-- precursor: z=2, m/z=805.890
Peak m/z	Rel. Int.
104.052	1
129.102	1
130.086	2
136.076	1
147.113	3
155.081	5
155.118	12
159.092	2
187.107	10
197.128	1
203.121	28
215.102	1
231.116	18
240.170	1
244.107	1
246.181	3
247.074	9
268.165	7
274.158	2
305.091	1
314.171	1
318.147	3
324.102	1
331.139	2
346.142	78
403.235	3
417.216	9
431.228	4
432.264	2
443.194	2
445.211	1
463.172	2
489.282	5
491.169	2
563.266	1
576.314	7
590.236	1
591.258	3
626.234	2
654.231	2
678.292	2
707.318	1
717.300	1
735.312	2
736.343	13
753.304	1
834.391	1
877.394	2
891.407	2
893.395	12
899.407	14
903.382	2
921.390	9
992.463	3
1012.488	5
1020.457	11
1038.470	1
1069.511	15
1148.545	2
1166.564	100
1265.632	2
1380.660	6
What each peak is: 147.11 [y1 +K], 246.18 [y2 +V], 432.26 [y3 +W], 489.28 [y4 +G], 576.31 [y5 +S], 736.34 [y6 +C(+57.02)], 899.41 [y7 +Y], 1012.49 [y8 +L], 1069.51 [y9 +G], 1166.56 [y10 +P], 1265.63 [y11 +V], 1380.66 [y12 +D], 231.12 [b2 +VM], 346.14 [b3 +D], 445.21 [b4 +V], 129.10 [y1-H2O], 130.09 [y1-NH3], 1148.55 [y10-H2O], 203.12 [a2], 318.15 [a3], 417.22 [a4], 155.08 [internal-PG], 187.11 [internal-DV-CO], 197.13 [internal-VP], 215.10 [internal-DV], 244.11 [internal-GW], 247.07 [internal-MD], 268.17 [internal-PGL], 305.09 [internal-C(+57.02)SG], 324.10 [internal-YC(+57.02)], 331.14 [internal-SGW], 431.23 [internal-PGLY], 443.19 [internal-MDVP], 491.17 [internal-C(+57.02)SGW], 591.26 [internal-PGLYC(+57.02)], 678.29 [internal-PGLYC(+57.02)S], 104.05 [M immonium], 136.08 [Y immonium], 159.09 [W immonium]
Putative IDs:
* VMDVPGLYC(+57.02)SGWVK (prob. 99%)
Mods: carbamidomethylation on C9
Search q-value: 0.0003
Measured neutral mass: 1609.765 Da

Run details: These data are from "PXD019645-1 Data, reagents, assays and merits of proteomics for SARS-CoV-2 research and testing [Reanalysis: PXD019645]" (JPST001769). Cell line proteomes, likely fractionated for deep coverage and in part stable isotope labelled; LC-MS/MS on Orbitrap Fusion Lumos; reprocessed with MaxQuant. Protease used: trypsin. Instrument used: Orbitrap Fusion Lumos.